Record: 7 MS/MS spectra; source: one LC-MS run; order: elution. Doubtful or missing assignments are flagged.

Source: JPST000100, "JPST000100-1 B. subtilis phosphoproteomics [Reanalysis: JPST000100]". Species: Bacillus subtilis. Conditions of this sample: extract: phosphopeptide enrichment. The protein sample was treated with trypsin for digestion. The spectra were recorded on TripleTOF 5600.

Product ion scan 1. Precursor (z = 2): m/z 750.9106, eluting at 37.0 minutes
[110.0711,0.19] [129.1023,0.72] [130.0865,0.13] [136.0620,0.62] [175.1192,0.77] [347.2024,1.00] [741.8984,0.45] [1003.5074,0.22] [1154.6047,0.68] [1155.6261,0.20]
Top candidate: ERVIGQSGVLDTAR - tentative, 60%; or none of these - tentative, 40%
Identified fragments:
y1: 175.1192
y3: 347.2024
y10: 1003.5074
b11: 1154.6047
parent-H2O^2+: 741.8984

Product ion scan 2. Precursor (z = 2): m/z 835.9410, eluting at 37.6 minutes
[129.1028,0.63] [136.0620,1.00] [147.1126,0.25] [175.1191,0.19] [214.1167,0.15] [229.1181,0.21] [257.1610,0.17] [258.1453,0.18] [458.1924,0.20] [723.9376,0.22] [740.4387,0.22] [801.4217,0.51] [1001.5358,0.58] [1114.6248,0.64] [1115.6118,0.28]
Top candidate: VEDNVLTVARPSDQK - good, 90%
PTMs: none | Theoretical neutral mass: 1669.8635 Da | Bonds covered: 6 of 14
Identified fragments:
y1: 147.1126
y7: 801.4217
y9: 1001.5358
y10: 1114.6248
b2: 229.1181
b4: 458.1924
y1-H2O: 129.1028
y2-H2O: 257.1610
y2-NH3: 258.1453
internal-NV: 214.1167

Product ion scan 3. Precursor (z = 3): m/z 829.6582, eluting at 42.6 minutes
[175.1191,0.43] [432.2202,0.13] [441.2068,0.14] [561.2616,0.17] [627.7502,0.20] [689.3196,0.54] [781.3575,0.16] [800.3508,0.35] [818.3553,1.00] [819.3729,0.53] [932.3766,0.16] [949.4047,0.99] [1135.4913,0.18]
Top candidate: IGETHEGAS[Phospho]QM[Oxidation]DWMEQEQER - tentative, 55%; or IGET[Phospho]HEGASQM[Oxidation]DWMEQEQER - speculative, 35%
Positional isomers that this scan does not fully resolve.
Identified fragments (top candidate):
y1: 175.1191
y3: 432.2202
y4: 561.2616
y5: 689.3196
y6: 818.3553
y7: 949.4047
y8: 1135.4913
y6-H2O: 800.3508
y7-NH3: 932.3766
b12-H3PO4^2+: 627.7502

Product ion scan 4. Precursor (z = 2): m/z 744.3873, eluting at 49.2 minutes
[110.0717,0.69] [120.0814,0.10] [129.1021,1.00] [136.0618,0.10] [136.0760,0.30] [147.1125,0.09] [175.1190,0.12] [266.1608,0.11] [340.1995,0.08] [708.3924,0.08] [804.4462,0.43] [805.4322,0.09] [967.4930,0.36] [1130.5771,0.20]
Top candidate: KGATYYGVAMSLAR - good, 90%
PTMs: none | Theoretical neutral mass: 1486.7602 Da | Bonds covered: 4 of 13
Identified fragments:
y1: 175.1190
y8: 804.4462
y9: 967.4930
y10: 1130.5771
b4-H2O: 340.1995
Imm-Y: 136.0760

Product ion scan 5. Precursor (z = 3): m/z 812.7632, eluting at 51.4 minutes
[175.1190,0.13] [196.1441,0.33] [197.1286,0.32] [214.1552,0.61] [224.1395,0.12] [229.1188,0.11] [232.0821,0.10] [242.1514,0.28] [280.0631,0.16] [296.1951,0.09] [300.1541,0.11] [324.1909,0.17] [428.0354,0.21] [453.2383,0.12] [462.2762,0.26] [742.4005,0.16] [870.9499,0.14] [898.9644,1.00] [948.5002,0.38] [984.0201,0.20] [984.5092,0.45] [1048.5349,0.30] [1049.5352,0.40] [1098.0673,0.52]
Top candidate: QIVEAVGGAENIAAATHC[Carbamidomethyl]VTRLR - good, 90%
PTMs: carbamidomethylation on C18 | Theoretical neutral mass: 2435.2703 Da | Bonds covered: 6 of 22
Identified fragments:
y1: 175.1190
y17^2+: 898.9644
y18^2+: 948.5002
y19^2+: 984.0201
y20^2+: 1048.5349
y21^2+: 1098.0673
b2: 242.1514
b2-H2O: 224.1395
b3-NH3: 324.1909
b4-NH3: 453.2383
a2: 214.1552
internal-VE: 229.1188
internal-VEA: 300.1541

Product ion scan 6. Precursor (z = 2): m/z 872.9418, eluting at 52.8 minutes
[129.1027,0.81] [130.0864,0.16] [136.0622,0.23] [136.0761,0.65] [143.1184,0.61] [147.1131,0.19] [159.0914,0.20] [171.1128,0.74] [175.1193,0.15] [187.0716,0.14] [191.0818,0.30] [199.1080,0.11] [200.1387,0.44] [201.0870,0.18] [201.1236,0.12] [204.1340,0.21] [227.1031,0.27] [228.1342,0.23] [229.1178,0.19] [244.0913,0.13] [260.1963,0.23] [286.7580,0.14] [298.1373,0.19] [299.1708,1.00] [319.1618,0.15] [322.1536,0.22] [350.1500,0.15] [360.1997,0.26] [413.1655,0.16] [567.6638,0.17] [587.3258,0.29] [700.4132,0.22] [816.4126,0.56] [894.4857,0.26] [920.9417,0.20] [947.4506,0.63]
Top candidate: GIQVGTEIMSGPEADIK - good, 90%
PTMs: none | Theoretical neutral mass: 1743.8713 Da | Bonds covered: 6 of 16
Identified fragments:
y1: 147.1131
y2: 260.1963
y8: 816.4126
y9: 947.4506
b2: 171.1128
b3: 299.1708
y1-H2O: 129.1027
y1-NH3: 130.0864
a2: 143.1184
internal-PEA: 298.1373
internal-PEAD: 413.1655

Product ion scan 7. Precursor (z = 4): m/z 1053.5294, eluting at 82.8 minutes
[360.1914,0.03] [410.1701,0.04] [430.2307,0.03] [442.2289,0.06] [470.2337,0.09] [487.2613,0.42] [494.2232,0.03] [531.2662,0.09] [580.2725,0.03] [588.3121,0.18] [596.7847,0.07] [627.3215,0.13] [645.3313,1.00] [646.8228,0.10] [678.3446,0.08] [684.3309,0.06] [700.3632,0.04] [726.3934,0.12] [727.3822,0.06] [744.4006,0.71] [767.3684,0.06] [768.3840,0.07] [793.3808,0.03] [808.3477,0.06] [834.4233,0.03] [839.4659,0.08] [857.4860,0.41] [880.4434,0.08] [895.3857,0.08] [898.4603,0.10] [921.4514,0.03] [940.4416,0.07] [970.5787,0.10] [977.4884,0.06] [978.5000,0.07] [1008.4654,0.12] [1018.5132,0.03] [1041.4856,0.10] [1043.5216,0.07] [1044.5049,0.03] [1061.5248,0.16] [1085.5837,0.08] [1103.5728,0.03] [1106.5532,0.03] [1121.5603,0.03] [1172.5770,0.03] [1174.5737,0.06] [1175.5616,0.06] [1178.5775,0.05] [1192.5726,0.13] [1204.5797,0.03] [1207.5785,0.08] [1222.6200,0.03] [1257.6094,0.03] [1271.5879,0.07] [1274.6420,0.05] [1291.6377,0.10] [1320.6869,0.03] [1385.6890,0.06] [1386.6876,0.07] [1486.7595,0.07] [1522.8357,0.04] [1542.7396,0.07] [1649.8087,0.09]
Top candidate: LAEQNGATLYMVMLSAYYTLLSKYTGQDDIIVGTPSAGR - good, 90%
PTMs: none | Theoretical neutral mass: 4210.0966 Da | Bonds covered: 16 of 38
Identified fragments:
y5: 487.2613
y6: 588.3121
y7: 645.3313
y8: 744.4006
y9: 857.4860
y10: 970.5787
y11: 1085.5837
y14: 1385.6890
y15: 1486.7595
y16: 1649.8087
b4: 442.2289
b7: 684.3309
b9: 898.4603
b10: 1061.5248
b11: 1192.5726
b12: 1291.6377
y5-NH3: 470.2337
y7-H2O: 627.3215
y8-H2O: 726.3934
y8-NH3: 727.3822
y9-H2O: 839.4659
y26-NH3^2+: 1386.6876
b8-H2O: 767.3684
b9-H2O: 880.4434
b10-H2O: 1043.5216
b10-NH3: 1044.5049
b11-H2O: 1174.5737